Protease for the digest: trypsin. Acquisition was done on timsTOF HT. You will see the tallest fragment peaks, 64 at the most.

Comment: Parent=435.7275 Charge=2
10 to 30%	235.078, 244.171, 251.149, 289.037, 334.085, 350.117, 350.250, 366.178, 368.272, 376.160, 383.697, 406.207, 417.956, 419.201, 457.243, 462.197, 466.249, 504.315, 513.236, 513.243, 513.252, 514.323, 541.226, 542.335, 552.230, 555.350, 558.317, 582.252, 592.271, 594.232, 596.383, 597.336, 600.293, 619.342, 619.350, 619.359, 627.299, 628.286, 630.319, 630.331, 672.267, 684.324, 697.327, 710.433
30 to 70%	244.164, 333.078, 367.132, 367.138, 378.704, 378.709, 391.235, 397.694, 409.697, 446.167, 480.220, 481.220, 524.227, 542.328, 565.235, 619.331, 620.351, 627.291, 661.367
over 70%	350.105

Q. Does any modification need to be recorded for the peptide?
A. No, nothing to report.

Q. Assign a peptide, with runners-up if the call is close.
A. {"NHDLFPK": "98%"}

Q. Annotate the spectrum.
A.
m/z 350.105: b3-NH3
m/z 367.138: b3
m/z 244.164: y2
m/z 480.220: b4
m/z 627.291: b5
m/z 391.235: y3
m/z 378.704: y6 2+
m/z 619.342: y5
m/z 235.078: b2-NH3
m/z 504.315: y4
m/z 513.243: int(HDLF)
m/z 366.178: int(HDL)

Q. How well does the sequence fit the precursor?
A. The calculated m/z is 435.7271, so the error is +1.0 ppm.

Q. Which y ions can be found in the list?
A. y2, y3, y4, y5 and y6.

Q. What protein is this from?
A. PD(D/E)XK endonuclease domain-containing protein (NEF87_002783, A0ABY6HSL3), residues 131 to 137.

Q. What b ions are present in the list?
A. b3, b4 and b5.